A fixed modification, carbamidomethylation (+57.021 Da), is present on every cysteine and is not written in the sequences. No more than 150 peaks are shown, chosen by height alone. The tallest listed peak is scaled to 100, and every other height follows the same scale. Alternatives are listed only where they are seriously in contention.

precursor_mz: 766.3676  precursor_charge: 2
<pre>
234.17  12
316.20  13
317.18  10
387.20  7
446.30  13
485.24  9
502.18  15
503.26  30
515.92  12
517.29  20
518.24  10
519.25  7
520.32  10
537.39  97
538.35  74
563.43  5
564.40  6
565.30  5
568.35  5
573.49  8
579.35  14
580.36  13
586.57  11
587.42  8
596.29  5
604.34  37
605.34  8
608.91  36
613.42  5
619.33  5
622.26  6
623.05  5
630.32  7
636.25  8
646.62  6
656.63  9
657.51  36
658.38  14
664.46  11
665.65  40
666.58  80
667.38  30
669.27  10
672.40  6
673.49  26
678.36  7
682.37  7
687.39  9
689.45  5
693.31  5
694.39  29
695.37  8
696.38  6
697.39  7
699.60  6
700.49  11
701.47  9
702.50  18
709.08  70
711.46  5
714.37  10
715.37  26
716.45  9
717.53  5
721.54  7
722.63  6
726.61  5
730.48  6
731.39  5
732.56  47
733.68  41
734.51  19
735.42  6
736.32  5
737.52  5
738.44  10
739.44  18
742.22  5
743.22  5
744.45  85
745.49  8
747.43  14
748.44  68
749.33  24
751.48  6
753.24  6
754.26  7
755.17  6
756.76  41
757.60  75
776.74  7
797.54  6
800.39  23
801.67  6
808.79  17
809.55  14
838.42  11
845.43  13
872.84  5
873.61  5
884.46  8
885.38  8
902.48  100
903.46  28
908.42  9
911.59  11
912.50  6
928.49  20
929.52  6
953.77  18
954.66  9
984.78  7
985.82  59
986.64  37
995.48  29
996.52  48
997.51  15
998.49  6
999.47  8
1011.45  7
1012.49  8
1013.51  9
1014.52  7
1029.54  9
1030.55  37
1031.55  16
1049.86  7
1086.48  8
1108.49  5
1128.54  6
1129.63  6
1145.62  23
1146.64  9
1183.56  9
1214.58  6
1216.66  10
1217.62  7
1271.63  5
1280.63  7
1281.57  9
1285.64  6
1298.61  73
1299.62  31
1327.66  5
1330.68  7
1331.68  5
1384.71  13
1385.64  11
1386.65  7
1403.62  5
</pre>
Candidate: DAEADKGIQTGPDSK (confidence 99%)
Elemental formula: C62H102N18O27
Theoretical neutral mass: 1530.7162 Da
Precursor error: +2.9 ppm
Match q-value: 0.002
Protein's organism: Chlamydomonas reinhardtii
Stretches of unproven order: S14-K15
Fragment assignments: [(234.17, "y2"), (446.30, "y4"), (503.26, "y5"), (604.34, "y6"), (732.56, "y7"), (845.43, "y8"), (902.48, "y9"), (1030.55, "y10"), (515.92, "y10 2+"), (1145.62, "y11"), (1216.66, "y12"), (608.91, "y12 2+"), (673.49, "y13 2+"), (709.08, "y14 2+"), (316.20, "b3"), (387.20, "b4"), (502.18, "b5"), (630.32, "b6"), (687.39, "b7"), (800.39, "b8"), (928.49, "b9"), (1029.54, "b10"), (1086.48, "b11"), (1183.56, "b12"), (1298.61, "b13"), (485.24, "y5-H2O"), (714.37, "y7-H2O"), (715.37, "y7-NH3"), (884.46, "y9-H2O"), (1013.51, "y10-NH3"), (1128.54, "y11-NH3"), (1327.66, "y13-H2O"), (669.27, "b7-H2O"), (1011.45, "b10-H2O"), (1280.63, "b13-H2O"), (1281.57, "b13-NH3"), (757.60, "precursor-H2O 2+"), (605.34, "y6 13C"), (716.45, "y7-NH3 13C"), (903.46, "y9 13C"), (929.52, "b9 13C"), (1014.52, "y10-NH3 13C"), (1031.55, "y10 13C"), (1146.64, "y11 13C"), (1217.62, "y12 13C"), (1299.62, "b13 13C")]

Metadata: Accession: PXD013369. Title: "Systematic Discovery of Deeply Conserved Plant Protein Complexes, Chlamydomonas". The sample under study is from Chlamydomonas reinhardtii. Sample conditions: run type: fraction series; material: whole cells; fraction: 50. Digest: trypsin. Fragmentation was carried out by CID. Fragment masses are of low resolution, good to about 0.5 m/z.